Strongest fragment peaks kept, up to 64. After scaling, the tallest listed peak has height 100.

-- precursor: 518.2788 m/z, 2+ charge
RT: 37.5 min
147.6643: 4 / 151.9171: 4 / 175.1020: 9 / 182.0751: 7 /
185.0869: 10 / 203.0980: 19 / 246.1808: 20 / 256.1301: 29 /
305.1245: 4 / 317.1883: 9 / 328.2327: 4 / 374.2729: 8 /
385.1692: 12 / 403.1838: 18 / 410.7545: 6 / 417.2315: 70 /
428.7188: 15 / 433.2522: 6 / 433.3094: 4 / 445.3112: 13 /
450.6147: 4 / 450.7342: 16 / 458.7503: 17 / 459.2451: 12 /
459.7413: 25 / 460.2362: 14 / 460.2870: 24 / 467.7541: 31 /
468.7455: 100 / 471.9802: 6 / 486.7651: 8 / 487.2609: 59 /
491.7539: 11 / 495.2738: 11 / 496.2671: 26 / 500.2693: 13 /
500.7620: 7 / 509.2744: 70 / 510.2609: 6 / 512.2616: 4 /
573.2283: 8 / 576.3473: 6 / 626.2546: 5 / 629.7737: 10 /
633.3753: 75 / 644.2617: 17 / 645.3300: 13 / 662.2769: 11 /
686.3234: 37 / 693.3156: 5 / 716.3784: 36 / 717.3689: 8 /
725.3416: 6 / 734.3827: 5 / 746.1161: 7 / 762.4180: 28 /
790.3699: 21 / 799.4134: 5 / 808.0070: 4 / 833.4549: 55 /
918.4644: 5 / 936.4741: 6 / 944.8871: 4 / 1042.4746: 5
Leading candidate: TTAEGMAKKV
Estimated confidence: 99%
Molecular formula: C43H78N12O15S
Calculated monoisotopic mass: 1034.5430 Da
Intensity explained: 52%
Source protein: Histone H1.10 (H1-10, Q92522)
Precursor neutral mass: 1034.543 Da
Peak assignments: 633.3753 (y6), 509.2744 (precursor-H2O^2), 417.2315 (y8^2), 833.4549 (y8), 467.7541 (y9^2), 256.1301 (b3-H2O), 762.4180 (y7), 459.7413 (b9^2), 790.3699 (b8), 246.1808 (y2), 403.1838 (b4), 644.2617 (b7-H2O), 458.7503 (y9-H2O^2), 450.7342 (b9-H2O^2), 445.3112 (y4), 459.2451 (y9-NH3^2), 385.1692 (b4-H2O), 662.2769 (b7), 317.1883 (y6^2), 374.2729 (y3), 573.2283 (b6-H2O), 576.3473 (y5), 918.4644 (b9), 328.2327 (internal AKK)

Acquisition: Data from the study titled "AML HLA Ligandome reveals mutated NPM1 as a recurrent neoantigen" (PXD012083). Source organism: Homo sapiens. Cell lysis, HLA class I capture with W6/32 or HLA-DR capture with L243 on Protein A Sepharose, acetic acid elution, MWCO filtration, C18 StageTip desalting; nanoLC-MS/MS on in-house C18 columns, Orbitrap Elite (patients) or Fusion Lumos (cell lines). The sample: material: peripheral blood mononuclear cells; clinical group: acute myeloid leukemia; extract: HLA-bound peptides (immunoprecipitation). The peptides under study were measured in the absence of a protease digestion step. Peptides were fragmented with CID.